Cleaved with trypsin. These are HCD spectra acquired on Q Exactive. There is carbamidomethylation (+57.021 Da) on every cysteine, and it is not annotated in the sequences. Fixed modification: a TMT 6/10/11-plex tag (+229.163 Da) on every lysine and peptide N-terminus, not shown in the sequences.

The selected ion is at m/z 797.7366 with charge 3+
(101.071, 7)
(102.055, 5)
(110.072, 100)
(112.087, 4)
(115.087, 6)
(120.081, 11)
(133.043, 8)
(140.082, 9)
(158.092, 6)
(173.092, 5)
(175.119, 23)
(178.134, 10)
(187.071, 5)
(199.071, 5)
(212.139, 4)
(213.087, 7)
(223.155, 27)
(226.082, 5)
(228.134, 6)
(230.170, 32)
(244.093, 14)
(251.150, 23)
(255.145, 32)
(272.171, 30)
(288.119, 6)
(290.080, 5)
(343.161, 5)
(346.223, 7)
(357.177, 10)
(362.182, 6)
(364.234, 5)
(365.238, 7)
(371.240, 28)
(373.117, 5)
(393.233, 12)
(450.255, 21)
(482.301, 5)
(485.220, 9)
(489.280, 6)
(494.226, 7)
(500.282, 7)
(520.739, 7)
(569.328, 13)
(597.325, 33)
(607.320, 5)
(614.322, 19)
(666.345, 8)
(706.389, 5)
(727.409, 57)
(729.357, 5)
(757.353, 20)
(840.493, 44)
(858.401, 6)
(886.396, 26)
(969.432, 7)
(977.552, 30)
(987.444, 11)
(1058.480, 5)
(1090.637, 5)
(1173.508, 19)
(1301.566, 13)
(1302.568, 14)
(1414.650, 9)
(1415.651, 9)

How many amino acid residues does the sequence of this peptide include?
Residue count: 18.

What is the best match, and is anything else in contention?
YGFCETADQLHILNEVPR [99%]

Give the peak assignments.
175.119 [y1], 272.171 [y2], 371.240 [y3], 500.282 [y4], 614.322 [y5], 727.409 [y6], 840.493 [y7], 977.552 [y8], 489.280 [y8^2], 1090.637 [y9], 393.233 [b1], 450.255 [b2], 597.325 [b3], 757.353 [b4], 886.396 [b5], 987.444 [b6], 1058.480 [b7], 1173.508 [b8], 1301.566 [b9], 1414.650 [b10], 158.092 [y1-NH3], 255.145 [y2-NH3], 969.432 [b6-H2O], 365.238 [a1], 569.328 [a3], 729.357 [a4], 858.401 [a5], 173.092 [internal TA], 187.071 [internal AD], 223.155 [internal LH-CO], 228.134 [internal LN], 244.093 [internal DQ], 251.150 [internal LH], 288.119 [internal TAD], 290.080 [internal CE], 343.161 [internal NEV], 357.177 [internal DQL], 364.234 [internal LHI], 101.071 [Q immonium], 102.055 [E immonium], 110.072 [H immonium], 112.087 [R-NH3 immonium], 120.081 [F immonium], 133.043 [C(cam) immonium], 230.170 [tag ion], 1302.568 [b9 isotope], 1415.651 [b10 isotope]

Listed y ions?
y1, y2, y3, y4, y5, y6, y7, y8 and y9.

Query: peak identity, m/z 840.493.
Assignment for m/z 840.493: y7, i.e. the last 7 residues (ILNEVPR), charge 1+.

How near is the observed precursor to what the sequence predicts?
theoretical_mz=797.7370; error=-0.5 ppm.